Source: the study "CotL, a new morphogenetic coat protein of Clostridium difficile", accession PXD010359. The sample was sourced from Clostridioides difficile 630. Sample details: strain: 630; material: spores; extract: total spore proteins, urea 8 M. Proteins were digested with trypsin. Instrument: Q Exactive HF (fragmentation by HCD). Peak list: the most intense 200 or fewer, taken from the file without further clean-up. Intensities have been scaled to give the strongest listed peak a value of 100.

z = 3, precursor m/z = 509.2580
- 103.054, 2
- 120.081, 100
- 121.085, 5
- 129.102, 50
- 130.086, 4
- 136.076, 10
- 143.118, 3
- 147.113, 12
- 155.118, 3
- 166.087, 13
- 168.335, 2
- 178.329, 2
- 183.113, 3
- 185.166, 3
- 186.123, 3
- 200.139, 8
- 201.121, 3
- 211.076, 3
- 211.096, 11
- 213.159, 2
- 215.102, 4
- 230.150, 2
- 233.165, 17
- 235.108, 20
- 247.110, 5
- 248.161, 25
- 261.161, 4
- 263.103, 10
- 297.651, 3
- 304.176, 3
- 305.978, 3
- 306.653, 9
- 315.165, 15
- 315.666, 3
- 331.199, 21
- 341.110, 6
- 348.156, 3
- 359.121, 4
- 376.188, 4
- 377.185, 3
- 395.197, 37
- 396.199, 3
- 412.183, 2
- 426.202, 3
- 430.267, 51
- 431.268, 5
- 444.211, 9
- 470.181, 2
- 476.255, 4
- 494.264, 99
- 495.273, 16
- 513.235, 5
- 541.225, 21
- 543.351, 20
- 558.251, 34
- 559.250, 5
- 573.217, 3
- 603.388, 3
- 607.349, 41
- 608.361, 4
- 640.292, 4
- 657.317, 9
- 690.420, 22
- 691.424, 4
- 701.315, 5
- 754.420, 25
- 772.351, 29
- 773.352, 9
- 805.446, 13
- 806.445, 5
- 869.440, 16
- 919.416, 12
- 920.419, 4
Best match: AKEDNVDFIVM[Oxidation]TK - secure, 99%
Mods: oxidation on M11 | Chemical formula: C66H108N16O23S | Theoretical neutral mass: 1524.7494 Da | Mass error: +1.8 ppm | Share of listed intensity explained: 88% | Source protein: Universal stress protein A (UspA) (CD630_08120, Q18A09)
Annotation:
y1: 147.113
y2: 248.161
y3: 395.197
y4: 494.264
y5: 607.349
y5^2: 304.176
y6: 754.420
y7: 869.440
b2: 200.139
b4: 444.211
b5: 558.251
b6: 657.317
b7: 772.351
b8: 919.416
y1-H2O: 129.102
y1-NH3: 130.086
y2-H2O: 230.150
y3-CH4SO: 331.199
y3-H2O: 377.185
y4-CH4SO: 430.267
y4-H2O: 476.255
y5-CH4SO: 543.351
y6-CH4SO: 690.420
y7-CH4SO: 805.446
b2-NH3: 183.113
b4-H2O: 426.202
b5-NH3: 541.225
b6-NH3: 640.292
int(IV-CO): 185.166
int(IV): 213.159
int(VD): 215.102
int(FI-CO): 233.165
int(DF-CO): 235.108
int(VM[Oxidation]): 247.110
int(FI): 261.161
int(DF): 263.103
int(EDN-H2O): 341.110
int(EDN): 359.121
int(DFI): 376.188
imm(F): 120.081
imm(F) isotope: 121.085
y3 isotope: 396.199
y4-CH4SO isotope: 431.268
y4 isotope: 495.273
b5 isotope: 559.250
y6-CH4SO isotope: 691.424
b7 isotope: 773.352
y7-CH4SO isotope: 806.445
b8 isotope: 920.419